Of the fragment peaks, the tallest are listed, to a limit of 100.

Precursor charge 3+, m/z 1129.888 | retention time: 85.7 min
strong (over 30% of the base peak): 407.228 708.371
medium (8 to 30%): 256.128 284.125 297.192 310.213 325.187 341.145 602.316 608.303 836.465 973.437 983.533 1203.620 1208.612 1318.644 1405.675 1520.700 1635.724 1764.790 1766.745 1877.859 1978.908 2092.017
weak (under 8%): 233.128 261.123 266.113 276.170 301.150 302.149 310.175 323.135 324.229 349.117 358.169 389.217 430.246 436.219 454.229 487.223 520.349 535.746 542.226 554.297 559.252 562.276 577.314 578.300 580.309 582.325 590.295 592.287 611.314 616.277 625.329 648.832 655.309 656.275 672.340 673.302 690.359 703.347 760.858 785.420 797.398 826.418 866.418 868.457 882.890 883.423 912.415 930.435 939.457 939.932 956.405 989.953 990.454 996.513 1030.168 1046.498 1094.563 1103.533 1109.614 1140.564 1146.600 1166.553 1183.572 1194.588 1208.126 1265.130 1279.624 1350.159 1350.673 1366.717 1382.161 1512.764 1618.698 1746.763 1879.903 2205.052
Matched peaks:
708.371: y6
407.228: y3
1203.620: y10
1764.790: y15
1978.908: y17
836.465: y7
1635.724: y14
1405.675: y12
983.533: y8
973.437: b9
1877.859: y16
1520.700: y13
284.125: b2-NH3
608.303: b6-NH3
1318.644: y11
341.145: b3-NH3
325.187: int(NPL)
602.316: y10(2+)
990.454: y17(2+) isotope
956.405: b9-NH3
324.229: int(PLL)
358.169: b3
276.170: int(FK)
554.297: y4
302.149: int(PGF)
1166.553: b11-NH3
1746.763: y15-H2O
616.277: int(PGLSM(+15.99)N)
349.117: int(SM(+15.99)N)
430.246: int(FKPG)
592.287: b11(2+)
1279.624: b12-NH3
301.150: b2
1146.600: y9
261.123: int(PY)
1382.161: y24(2+)
310.175: y2
625.329: b6
233.128: int(PY-CO)
930.435: y16-H2O(2+)
1350.673: y24-CH4SO(2+) isotope
989.953: y17(2+)
535.746: b10(2+)
1046.498: y18(2+)
1618.698: y14-NH3
703.347: y12(2+)
487.223: b9(2+)
1183.572: b11
882.890: y15(2+)
2205.052: y19
389.217: y3-H2O
611.314: y5
868.457: b16-NH3(2+)
1265.130: y22(2+)
1350.159: y24-CH4SO(2+)
760.858: y13(2+)
648.832: b12(2+)
Proposed sequence: (+43.01)-KEGPGLSM(+15.99)NPLLLTLEDDSDGYFKPGFPYK
Estimated probability: 90%
Explained intensity: 73%
Backbone bonds with an ion: 24 of 29
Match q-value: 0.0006
Order not shown by the fragments: K1-E2, P4-L6, S7-M8, Y29-K30

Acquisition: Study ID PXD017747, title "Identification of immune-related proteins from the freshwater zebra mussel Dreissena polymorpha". organism=Dreissena polymorpha. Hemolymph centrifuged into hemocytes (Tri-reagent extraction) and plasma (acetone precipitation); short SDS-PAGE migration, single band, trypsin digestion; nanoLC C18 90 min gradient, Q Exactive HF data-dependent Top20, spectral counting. Cleavage enzyme: trypsin. The peptides were measured on Q Exactive HF.